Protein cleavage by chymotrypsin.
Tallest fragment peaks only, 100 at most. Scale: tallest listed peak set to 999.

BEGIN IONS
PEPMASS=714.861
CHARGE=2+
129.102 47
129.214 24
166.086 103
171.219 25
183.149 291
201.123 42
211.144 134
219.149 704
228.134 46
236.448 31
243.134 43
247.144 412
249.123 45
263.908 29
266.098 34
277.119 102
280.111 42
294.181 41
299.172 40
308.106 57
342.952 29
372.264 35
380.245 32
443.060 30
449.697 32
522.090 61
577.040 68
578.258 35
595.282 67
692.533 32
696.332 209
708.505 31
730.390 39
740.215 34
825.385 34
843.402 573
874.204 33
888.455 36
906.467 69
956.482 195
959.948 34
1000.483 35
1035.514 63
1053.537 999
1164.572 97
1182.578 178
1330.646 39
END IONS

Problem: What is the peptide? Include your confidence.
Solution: VFEPIFTRDGTF
Match probability: 0.99

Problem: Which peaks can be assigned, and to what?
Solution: y1 at 166.086, y5 at 595.282, y6 at 696.332, y7 at 843.402, y8 at 956.482, y9 at 1053.537, y10 at 1182.578, b2 at 247.144, y2-H2O at 249.123, y5-NH3 at 578.258, y7-H2O at 825.385, y10-H2O at 1164.572, a2 at 219.149, internal-PI-CO at 183.149, internal-PI at 211.144, internal-FE at 277.119, internal-PIFTRD at 730.390

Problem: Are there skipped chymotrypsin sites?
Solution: missed=2; after F2 and F6.